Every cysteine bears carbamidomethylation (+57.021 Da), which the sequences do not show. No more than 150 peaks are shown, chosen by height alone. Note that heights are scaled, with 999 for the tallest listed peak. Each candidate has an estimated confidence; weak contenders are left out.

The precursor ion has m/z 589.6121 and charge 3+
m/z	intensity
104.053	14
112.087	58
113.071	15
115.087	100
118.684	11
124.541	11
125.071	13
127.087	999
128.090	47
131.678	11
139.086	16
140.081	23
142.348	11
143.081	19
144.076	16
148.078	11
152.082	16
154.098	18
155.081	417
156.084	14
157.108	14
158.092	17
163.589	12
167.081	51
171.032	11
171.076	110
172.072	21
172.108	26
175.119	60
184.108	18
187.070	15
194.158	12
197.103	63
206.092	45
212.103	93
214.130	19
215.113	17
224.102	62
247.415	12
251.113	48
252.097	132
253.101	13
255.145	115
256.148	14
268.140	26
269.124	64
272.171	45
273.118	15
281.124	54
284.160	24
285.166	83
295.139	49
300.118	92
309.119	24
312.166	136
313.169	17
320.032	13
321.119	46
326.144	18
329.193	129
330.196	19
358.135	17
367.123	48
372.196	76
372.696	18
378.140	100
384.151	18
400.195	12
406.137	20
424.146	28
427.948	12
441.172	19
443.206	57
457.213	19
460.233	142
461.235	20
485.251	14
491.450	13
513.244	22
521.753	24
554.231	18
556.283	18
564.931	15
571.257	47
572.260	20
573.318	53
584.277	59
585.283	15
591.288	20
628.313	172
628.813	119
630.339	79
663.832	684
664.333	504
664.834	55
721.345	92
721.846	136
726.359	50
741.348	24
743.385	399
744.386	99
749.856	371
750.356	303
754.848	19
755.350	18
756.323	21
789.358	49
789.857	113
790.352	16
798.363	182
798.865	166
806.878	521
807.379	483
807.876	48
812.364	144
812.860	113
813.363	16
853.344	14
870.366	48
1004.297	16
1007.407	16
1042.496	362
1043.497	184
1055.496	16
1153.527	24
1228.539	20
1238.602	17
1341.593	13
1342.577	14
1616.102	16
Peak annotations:
y1 175.119
y2 272.171
y3 329.193
y4 460.233
y5 573.318
y6 630.339
y7 743.385
y7^2+ 372.196
y10 1042.496
y10^2+ 521.753
y12^2+ 628.313
y13^2+ 663.832
y14^2+ 721.345
y15^2+ 749.856
y16^2+ 806.878
b2 155.081
b3 269.124
b4 326.144
b5 441.172
y1-H2O 157.108
y1-NH3 158.092
y2-NH3 255.145
y3-NH3 312.166
y4-NH3 443.206
y7-NH3 726.359
y11-NH3^2+ 591.288
y12-NH3 1238.602
y15-NH3^2+ 741.348
y16-NH3^2+ 798.363
b3-H2O 251.113
b3-NH3 252.097
b4-NH3 309.119
b5-NH3 424.146
b11-NH3 1007.407
a2 127.087
P(+15.99)G-CO internal 143.081
NG-CO internal 144.076
P(+15.99)G internal 171.076
NG internal 172.072
PN-CO internal 184.108
DA internal 187.070
PN internal 212.103
GR internal 214.130
P(+15.99)GL internal 284.160
AGR internal 285.166
P(+15.99)GE internal 300.118
NGDA internal 358.135
PNGD internal 384.151
DAGR internal 400.195
immonium M 104.053
immonium R-NH3 112.087
a2 iso1 128.090
b2 iso1 156.084
b3-NH3 iso1 253.101
y2-NH3 iso1 256.148
y3-NH3 iso1 313.169
y3 iso1 330.196
y7^2+ iso1 372.696
y4 iso1 461.235
y12^2+ iso1 628.813
y13^2+ iso1 664.333
y13^2+ iso2 664.834
y14^2+ iso1 721.846
y7 iso1 744.386
y15^2+ iso1 750.356
y16-NH3^2+ iso1 798.865
y16^2+ iso1 807.379
y16^2+ iso2 807.876
y10 iso1 1043.497
Putative IDs:
- GPNGDAGRP(+15.99)GEP(+15.99)GLMGPR - very strong
Molecular formula: C71H115N25O26S
Precursor mass error: -1.2 ppm
From protein: Collagen alpha-2(I) chain (Col1a2, Q01149)
Protein positions: 439-456
Protein's organism: Mus musculus
Neutral mass: 1765.814 Da
Order not shown by the fragments: G1-P2, G7-R8, P9-E11

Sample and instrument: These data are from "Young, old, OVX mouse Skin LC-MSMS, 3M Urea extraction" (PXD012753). The sample comes from Mus musculus. Ventral skin was shaved and minced, then homogenised with beads in urea buffer with DTT and inhibitors. Proteins were digested with immobilised trypsin, reduced, alkylated and desalted. Peptides were run on a C18 nanoLC with an Orbitrap, data-dependent MS/MS. The sample: material: ventral skin; extract: urea extraction. Acquisition was done on Q Exactive.